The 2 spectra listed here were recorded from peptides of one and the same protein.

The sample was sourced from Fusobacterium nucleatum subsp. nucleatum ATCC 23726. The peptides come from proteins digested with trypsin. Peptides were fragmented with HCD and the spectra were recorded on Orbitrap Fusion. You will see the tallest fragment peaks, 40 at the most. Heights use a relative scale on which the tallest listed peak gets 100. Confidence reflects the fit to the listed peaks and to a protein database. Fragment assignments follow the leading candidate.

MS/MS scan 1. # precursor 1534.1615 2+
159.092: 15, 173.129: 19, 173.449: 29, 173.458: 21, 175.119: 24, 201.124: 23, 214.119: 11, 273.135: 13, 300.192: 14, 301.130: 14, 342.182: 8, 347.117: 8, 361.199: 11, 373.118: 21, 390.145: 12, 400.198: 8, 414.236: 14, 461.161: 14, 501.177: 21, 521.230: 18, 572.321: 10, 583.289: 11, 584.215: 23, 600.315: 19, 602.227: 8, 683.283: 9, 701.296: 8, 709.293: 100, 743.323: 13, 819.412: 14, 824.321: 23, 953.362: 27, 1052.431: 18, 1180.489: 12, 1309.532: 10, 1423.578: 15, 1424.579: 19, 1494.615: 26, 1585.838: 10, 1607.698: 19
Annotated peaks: y1 +R at 175.119, y2 +W at 361.199, y3 +C[+57.0215] at 521.230, y5 +GM at 709.293, y6 +D at 824.321, y7 +E at 953.362, y8 +V at 1052.431, y9 +Q at 1180.489, y10 +E at 1309.532, y11 +N at 1423.578, y12 +A at 1494.615, y13 +L at 1607.698, b2 +SL at 201.124, b3 +V at 300.192, b4 +N at 414.236, b5 +W at 600.315, b5-NH3 at 583.289, b6-NH3 at 743.323, a2 at 173.129, a5 at 572.321, int. VN at 214.119, int. NW-CO at 273.135, int. NW at 301.130, int. WC[+57.0215] at 347.117, int. C[+57.0215]PD at 373.118, int. C[+57.0215]QT at 390.145, int. VNW at 400.198, int. NWC[+57.0215] at 461.161, int. PDC[+57.0215]Q at 501.177, int. PDC[+57.0215]QT at 602.227, int. PDC[+57.0215]QTV at 701.296, immonium W at 159.092, y11 M+1 at 1424.579
Match: SLVNWC[+57.0215]PDC[+57.0215]QTVLANEQVEDGMC[+57.0215]WR 99%

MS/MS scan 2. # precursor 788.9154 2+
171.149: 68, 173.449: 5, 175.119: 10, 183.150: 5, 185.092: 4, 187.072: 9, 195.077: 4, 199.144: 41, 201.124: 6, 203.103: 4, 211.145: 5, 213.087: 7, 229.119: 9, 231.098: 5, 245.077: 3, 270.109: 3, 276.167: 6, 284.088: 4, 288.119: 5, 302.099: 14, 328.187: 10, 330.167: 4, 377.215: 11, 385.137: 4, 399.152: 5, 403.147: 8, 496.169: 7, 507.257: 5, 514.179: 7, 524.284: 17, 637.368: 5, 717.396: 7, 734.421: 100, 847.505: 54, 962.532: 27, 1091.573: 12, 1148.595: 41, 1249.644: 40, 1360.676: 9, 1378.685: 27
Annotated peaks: y1 +R at 175.119, y2 +T at 276.167, y3 +T at 377.215, y4 +F at 524.284, y5 +I at 637.368, y6 +P at 734.421, y7 +L at 847.505, y8 +D at 962.532, y9 +E at 1091.573, y10 +G at 1148.595, y11 +T at 1249.644, y12 +E at 1378.685, b2 +VV at 199.144, b3 +E at 328.187, y4-NH3 at 507.257, y6-NH3 at 717.396, y12-H2O at 1360.676, a2 at 171.149, int. LP-CO at 183.150, int. TT-H2O at 185.092, int. GE at 187.072, int. VE-CO at 201.124, int. TT at 203.103, int. LP at 211.145, int. ET-H2O at 213.087, int. VE at 229.119, int. ET at 231.098, int. ED at 245.077, int. ETG-H2O at 270.109, int. GED-H2O at 284.088, int. ETG at 288.119, int. GED at 302.099, int. VET at 330.167, int. TGED at 403.147
Match: VVETGEDLPIFTTR 99%

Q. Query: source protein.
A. Leucine--tRNA ligase (leuS, Q8RIQ3).

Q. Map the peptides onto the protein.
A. SLVNWCPDCQTVLANEQVEDGMCWR (154-178), VVETGEDLPIFTTR (238-251).

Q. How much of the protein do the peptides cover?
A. Coverage 5% (39/859 residues).